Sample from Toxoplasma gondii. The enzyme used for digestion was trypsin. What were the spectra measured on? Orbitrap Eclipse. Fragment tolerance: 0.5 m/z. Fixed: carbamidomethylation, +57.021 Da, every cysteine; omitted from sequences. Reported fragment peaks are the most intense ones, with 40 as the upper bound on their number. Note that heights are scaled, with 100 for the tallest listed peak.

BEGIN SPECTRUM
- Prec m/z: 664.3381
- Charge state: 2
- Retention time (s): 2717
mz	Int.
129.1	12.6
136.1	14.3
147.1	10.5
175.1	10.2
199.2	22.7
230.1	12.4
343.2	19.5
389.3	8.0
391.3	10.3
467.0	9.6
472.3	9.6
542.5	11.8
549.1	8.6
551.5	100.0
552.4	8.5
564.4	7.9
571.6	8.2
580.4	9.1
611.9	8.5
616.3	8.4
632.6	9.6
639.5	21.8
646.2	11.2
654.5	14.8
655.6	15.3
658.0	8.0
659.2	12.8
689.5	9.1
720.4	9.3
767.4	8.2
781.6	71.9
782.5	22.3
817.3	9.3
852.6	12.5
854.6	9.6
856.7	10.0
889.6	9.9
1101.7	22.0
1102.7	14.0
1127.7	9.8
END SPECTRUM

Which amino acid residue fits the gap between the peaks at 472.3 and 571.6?
Between the peaks lies a gap of 99.3, matching valine (V), for which the residue mass is 99.1.

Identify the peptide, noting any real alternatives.
LSDCAPLVEAPR (99%)

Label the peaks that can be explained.
175.1 y1
343.2 y3
391.3 y7^2+
472.3 y4
564.4 y10^2+
571.6 y5
655.6 precursor-18^2+
781.6 y7
782.5 y7 M+1
852.6 y8
856.7 b8
1127.7 y10

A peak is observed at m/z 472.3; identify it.
The ion at m/z 472.3 is y4, corresponding to the last 4 residues (EAPR), charge 1+.

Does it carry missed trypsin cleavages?
The peptide contains none.